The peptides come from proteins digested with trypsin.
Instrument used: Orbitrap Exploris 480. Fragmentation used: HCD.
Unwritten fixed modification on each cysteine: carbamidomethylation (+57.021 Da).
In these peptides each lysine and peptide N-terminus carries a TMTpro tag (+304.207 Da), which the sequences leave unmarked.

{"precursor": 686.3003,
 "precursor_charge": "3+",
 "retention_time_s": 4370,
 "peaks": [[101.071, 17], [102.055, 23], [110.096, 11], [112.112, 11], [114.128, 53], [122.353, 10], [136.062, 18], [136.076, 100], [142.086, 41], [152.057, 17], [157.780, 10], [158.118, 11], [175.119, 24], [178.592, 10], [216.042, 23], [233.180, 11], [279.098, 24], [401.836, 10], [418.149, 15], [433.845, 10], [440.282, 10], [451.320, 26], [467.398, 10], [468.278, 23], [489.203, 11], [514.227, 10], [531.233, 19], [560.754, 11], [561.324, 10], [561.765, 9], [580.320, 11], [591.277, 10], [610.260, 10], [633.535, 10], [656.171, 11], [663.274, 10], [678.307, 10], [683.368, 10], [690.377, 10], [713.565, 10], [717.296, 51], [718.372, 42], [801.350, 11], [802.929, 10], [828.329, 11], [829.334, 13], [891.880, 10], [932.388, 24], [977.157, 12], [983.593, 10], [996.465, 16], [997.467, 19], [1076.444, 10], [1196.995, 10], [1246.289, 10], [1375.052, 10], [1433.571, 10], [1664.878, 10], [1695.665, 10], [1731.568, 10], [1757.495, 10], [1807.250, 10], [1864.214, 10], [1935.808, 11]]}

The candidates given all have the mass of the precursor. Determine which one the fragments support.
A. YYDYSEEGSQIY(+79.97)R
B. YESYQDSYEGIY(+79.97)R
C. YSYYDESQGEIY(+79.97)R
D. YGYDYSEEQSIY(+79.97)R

YSYYDESQGEIY(+79.97)R, choice C.

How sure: almost certain
Fragment assignments: 101.071 = Imm-Q; 102.055 = Imm-E; 136.076 = Imm-Y; 175.119 = y1; 216.042 = Imm-Y(ph); 418.149 = y2; 440.282 = a1; 468.278 = b1; 531.233 = y3; 690.377 = a3; 717.296 = y5; 718.372 = b3; 828.329 = y6-NH3; 932.388 = y7; 996.465 = b5; 997.467 = b5 isotope